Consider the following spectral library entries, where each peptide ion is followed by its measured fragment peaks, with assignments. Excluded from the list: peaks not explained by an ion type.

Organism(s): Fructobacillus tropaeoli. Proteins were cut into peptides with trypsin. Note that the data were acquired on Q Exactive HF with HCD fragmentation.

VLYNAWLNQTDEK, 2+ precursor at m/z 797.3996
(185.165 100%)[a2] (136.076 89%)[immonium Y] (213.160 83%)[b2] (72.081 76%)[immonium V] (86.097 61%)[immonium L/I] (278.114 35%)[int. YN] (349.150 29%)[int. YNA] (734.329 15%)[y6] (492.229 13%)[y4] (276.155 13%)[y2]
(159.092 10%)[immonium W] (147.112 10%)[y1] (186.086 9%)[int. NA] (462.235 9%)[int. LYNA] (561.302 9%)[b5] (250.118 9%)[int. YN-CO] (243.107 8%)[int. NQ] (372.167 8%)[int. NAW] (847.414 7%)[y7] (129.102 7%)[y1-H2O]
(376.223 7%)[b3] (603.266 6%)[y5-NH3] (258.146 6%)[y2-H2O] (620.288 5%)[y5] (473.234 5%)[b4-NH3] (130.086 5%)[y1-NH3] (544.279 4%)[b5-NH3] (84.081 4%)[immonium K-NH3]
Reliability: 99%

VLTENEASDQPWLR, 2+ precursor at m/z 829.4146
(185.165 100%)[a2] (86.097 100%)[immonium L/I] (72.081 83%)[immonium V] (213.160 80%)[b2] (571.335 59%)[y4] (175.119 46%)[y1] (699.391 28%)[y5] (231.097 24%)[int. TE] (244.092 24%)[int. EN] (203.103 22%)[int. TE-CO]
(296.196 20%)[b3-H2O] (314.207 20%)[b3] (74.061 20%)[immonium T] (288.203 17%)[y2] (226.082 12%)[int. EN-H2O] (345.139 10%)[int. TEN] (215.139 9%)[int. LT] (87.056 8%)[immonium N] (84.045 8%)[immonium E-H2O] (425.240 8%)[b4-H2O]
(315.130 7%)[int. NEA] (474.281 7%)[y3] (682.369 6%)[y5-NH3]
Reliability: 99%

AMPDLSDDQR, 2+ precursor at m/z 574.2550
(86.097 100%)[immonium L/I] (70.066 76%)[immonium P] (303.177 33%)[y2] (213.087 30%)[int. PD] (175.090 26%)[a2] (185.092 14%)[int. PD-CO] (620.264 11%)[y5] (175.118 10%)[y1] (733.352 8%)[y6] (101.071 8%)[immonium Q]
(84.045 7%)[immonium Q-NH3] (244.093 7%)[int. DQ] (326.172 6%)[int. PDL] (473.214 6%)[y8(2+)] (203.085 5%)[b2] (201.124 5%)[int. LS]
Reliability: 99%

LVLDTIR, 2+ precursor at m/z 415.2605
(86.097 100%)[immonium L/I] (185.165 53%)[a2] (72.081 48%)[immonium V] (617.361 34%)[y5] (389.250 16%)[y3] (213.159 13%)[b2] (175.119 12%)[y1] (504.278 9%)[y4] (716.433 4%)[y6] (187.144 4%)[int. TI-CO]
(201.123 3%)[int. LD-CO] (330.165 3%)[int. LDT] (271.176 3%)[y2-NH3] (158.092 2%)[y1-NH3] (88.040 2%)[immonium D] (288.202 2%)[y2] (215.139 2%)[int. TI] (229.119 2%)[int. LD] (600.340 2%)[y5-NH3]
Reliability: 99%

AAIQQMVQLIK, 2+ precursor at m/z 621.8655
(86.097 100%)[immonium L/I] (72.081 22%)[immonium V] (101.071 15%)[immonium Q] (147.113 13%)[y1] (104.053 13%)[immonium M] (242.150 10%)[int. IQ] (157.134 8%)[int. AI-CO] (84.045 8%)[immonium Q-NH3] (256.166 7%)[b3] (143.082 7%)[b2]
(185.128 7%)[int. AI] (129.102 6%)[y1-H2O] (130.086 6%)[y1-NH3] (115.087 5%)[a2] (84.081 5%)[immonium K-NH3] (228.135 5%)[int. VQ] (501.340 4%)[y4] (260.196 4%)[y2] (600.410 4%)[y5] (359.176 4%)[int. QMV]
(731.455 3%)[y6] (257.125 3%)[int. QQ] (373.281 3%)[y3]
Reliability: 99%